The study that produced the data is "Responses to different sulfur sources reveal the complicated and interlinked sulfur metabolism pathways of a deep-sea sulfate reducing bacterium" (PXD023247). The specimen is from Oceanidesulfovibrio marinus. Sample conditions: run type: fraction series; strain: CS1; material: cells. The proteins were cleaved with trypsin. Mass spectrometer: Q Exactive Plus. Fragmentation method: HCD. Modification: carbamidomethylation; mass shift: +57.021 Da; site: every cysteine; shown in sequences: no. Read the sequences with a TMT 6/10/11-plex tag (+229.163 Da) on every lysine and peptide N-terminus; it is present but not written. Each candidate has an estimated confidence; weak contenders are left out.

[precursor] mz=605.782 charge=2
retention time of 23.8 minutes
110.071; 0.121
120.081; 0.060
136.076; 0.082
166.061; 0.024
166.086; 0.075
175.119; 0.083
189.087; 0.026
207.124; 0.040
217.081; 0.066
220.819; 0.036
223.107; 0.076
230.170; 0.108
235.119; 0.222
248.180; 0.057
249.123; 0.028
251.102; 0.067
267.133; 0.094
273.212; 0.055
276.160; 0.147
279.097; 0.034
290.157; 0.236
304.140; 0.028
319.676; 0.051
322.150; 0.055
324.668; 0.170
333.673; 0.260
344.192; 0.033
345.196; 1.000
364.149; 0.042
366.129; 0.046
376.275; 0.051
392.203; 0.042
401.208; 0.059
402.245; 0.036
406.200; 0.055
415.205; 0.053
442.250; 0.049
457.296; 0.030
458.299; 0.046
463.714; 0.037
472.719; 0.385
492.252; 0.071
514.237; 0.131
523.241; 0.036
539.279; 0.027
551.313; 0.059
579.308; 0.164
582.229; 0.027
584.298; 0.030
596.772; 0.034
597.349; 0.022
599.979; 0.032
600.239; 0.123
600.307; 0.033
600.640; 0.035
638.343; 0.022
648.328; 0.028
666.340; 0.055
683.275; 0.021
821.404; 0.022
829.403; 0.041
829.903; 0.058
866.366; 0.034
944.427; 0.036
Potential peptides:
#1 DPHSYDTF | 0.99
Theoretical neutral mass: 1209.5505 Da
Matched intensity: 75%
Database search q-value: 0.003
Protein: Uncharacterized protein (DQK91_08525, A0A6P1ZIW0)
Protein positions: 50-57
Taxon: Oceanidesulfovibrio marinus
Specificity: one end was not made by the enzyme
Residues the ladder does not order: none
Annotated peaks:
b1	345.196
b6²⁺	472.719
b4²⁺	333.673
internal PH	235.119
b4-H2O²⁺	324.668
b3	579.308
b7-H2O²⁺	514.237
internal PHSYD	600.239
Imm-H	110.071
whole tag	230.170
y2	267.133
Imm-Y	136.076
internal SY-CO	223.107
y1	166.086
internal SY	251.102
internal DT	217.081
Imm-F	120.081
a3	551.313
b5-H2O²⁺	406.200
internal PHS	322.150
b4	666.340
b5²⁺	415.205
b2	442.250
internal SYD	366.129
y3-H2O	364.149
b5	829.403
internal PH-CO	207.124
b6-H2O²⁺	463.714
b6	944.427
b7²⁺	523.241
internal YD	279.097
y7	866.366
p-H2O²⁺	596.772
y2-H2O	249.123
internal PHS-H2O	304.140
b4-H2O	648.328
internal DT-CO	189.087
a4	638.343